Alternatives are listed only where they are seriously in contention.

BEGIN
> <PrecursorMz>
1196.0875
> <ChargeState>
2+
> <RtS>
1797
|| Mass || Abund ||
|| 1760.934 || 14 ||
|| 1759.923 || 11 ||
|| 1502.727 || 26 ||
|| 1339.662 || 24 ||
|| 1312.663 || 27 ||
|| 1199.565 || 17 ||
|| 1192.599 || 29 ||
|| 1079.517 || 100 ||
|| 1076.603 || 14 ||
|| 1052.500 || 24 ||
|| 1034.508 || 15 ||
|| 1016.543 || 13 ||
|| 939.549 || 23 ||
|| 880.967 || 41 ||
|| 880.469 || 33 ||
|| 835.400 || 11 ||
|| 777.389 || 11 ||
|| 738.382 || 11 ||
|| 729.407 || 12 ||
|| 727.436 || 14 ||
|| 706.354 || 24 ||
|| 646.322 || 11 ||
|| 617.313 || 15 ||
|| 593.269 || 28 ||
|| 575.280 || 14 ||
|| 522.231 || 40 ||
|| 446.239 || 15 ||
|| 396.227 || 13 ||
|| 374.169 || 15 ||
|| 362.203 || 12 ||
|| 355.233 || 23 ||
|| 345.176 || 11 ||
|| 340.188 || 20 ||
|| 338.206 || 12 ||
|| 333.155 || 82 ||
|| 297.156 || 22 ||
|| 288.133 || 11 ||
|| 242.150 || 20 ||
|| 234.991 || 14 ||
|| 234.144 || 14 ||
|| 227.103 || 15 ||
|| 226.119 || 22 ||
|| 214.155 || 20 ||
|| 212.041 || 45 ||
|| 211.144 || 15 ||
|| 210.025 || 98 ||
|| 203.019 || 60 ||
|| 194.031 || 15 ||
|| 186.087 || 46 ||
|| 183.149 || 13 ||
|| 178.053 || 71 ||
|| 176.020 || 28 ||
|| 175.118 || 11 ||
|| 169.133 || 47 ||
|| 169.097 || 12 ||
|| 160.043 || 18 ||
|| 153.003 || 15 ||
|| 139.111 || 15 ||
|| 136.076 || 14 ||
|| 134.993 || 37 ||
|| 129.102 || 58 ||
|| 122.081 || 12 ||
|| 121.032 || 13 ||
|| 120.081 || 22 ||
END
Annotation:
234.144,y2
362.203,y3
522.231,y4
593.269,y5
706.354,y6
835.400,y7
1079.517,y9
1192.599,y10
1339.662,y11
1502.727,y12
186.087,b2
333.155,b3
446.239,b4
575.280,b5
646.322,b6
1052.500,b9
1199.565,b10
1312.663,b11
129.102,y1-18
345.176,y3-17
374.169,int(PFE)
120.081,imm F
136.076,imm Y
First choice: ANFIEADKYFLPFELAC(cam)QSK
Match confidence: firm
Other candidates: none close
Mods: carbamidomethylation on C17; Formula: C111H163N25O32S; Theoretical neutral mass: 2390.1617 Da; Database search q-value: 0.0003; From protein: Brefeldin A-inhibited guanine nucleotide-exchange protein 2 (Arfgef2, A2A5R2); Neutral mass: 2390.160 Da; Order not fixed by the main ion series: A1-N2, D7-K8, P12-F13, S19-K20

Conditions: Sampled organism(s): Mus musculus. Recorded for this sample: material: testis lysate; time: 17-18 days postpartum; treatment: anti-DICER immunoprecipitation; extract: immunoprecipitate, on-bead trypsin digest. Digested with trypsin. Instrument = Q Exactive HF-X; fragmentation = HCD.